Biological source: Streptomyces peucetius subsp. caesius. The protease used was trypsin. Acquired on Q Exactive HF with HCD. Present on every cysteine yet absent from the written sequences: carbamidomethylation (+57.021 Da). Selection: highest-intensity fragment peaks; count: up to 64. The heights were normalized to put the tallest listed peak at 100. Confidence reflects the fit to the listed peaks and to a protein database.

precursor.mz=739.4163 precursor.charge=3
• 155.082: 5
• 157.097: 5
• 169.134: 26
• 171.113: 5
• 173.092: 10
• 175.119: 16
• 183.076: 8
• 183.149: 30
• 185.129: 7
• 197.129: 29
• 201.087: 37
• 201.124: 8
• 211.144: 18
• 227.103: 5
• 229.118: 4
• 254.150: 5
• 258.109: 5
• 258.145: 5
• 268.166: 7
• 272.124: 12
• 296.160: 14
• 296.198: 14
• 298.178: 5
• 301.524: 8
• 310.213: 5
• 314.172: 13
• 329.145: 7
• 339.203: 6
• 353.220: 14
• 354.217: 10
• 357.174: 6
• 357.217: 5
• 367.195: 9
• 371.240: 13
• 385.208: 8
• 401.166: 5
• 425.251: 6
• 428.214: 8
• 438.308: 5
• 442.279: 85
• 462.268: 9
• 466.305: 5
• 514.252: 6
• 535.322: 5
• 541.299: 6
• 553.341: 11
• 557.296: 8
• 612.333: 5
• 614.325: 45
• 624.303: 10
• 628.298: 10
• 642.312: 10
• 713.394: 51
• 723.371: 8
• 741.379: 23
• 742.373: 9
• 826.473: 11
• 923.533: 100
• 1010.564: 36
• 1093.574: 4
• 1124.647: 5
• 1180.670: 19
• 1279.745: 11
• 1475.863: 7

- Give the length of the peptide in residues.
  Residue count: 23.

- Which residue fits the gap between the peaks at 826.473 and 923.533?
  A difference of 97.060 is observed; it matches proline (P), residue mass 97.053.

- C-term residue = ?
  R = arginine.

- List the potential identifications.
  {"EAIAEAGVPVVGLSPIVGDAPVR": "99%"}

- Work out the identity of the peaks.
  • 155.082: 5 [?]
• 157.097: 5 [int. GV]
• 169.134: 26 [int. VP-CO]
• 171.113: 5 [int. GL]
• 173.092: 10 [a2]
• 175.119: 16 [y1]
• 183.076: 8 [b2-H2O]
• 183.149: 30 [int. PI-CO]
• 185.129: 7 [int. AI]
• 197.129: 29 [int. VP]
• 201.087: 37 [b2]
• 201.124: 8 [int. LS]
• 211.144: 18 [int. PI]
• 227.103: 5 [?]
• 229.118: 4 [?]
• 254.150: 5 [int. GVP]
• 258.109: 5 [int. EAG]
• 258.145: 5 [int. GLS]
• 268.166: 7 [int. APV]
• 272.124: 12 [int. AEA]
• 296.160: 14 [b3-H2O]
• 296.198: 14 [int. VPV]
• 298.178: 5 [int. LSP]
• 301.524: 8 [?]
• 310.213: 5 [int. PIV]
• 314.172: 13 [b3]
• 329.145: 7 [int. AEAG]
• 339.203: 6 [?]
• 353.220: 14 [int. GVPV]
• 354.217: 10 [y3-NH3]
• 357.174: 6 [?]
• 357.217: 5 [?]
• 367.195: 9 [b4-H2O]
• 371.240: 13 [y3]
• 385.208: 8 [b4]
• 401.166: 5 [?]
• 425.251: 6 [y4-NH3]
• 428.214: 8 [?]
• 438.308: 5 [?]
• 442.279: 85 [y4]
• 462.268: 9 [y9^2]
• 466.305: 5 [int. PVVGL]
• 514.252: 6 [b5]
• 535.322: 5 [?]
• 541.299: 6 [?]
• 553.341: 11 [?]
• 557.296: 8 [?]
• 612.333: 5 [?]
• 614.325: 45 [y6]
• 624.303: 10 [b7-H2O]
• 628.298: 10 [?]
• 642.312: 10 [b7]
• 713.394: 51 [y7]
• 723.371: 8 [b8-H2O]
• 741.379: 23 [b8]
• 742.373: 9 [?]
• 826.473: 11 [y8]
• 923.533: 100 [y9]
• 1010.564: 36 [y10]
• 1093.574: 4 [?]
• 1124.647: 5 [?]
• 1180.670: 19 [y12]
• 1279.745: 11 [y13]
• 1475.863: 7 [y15]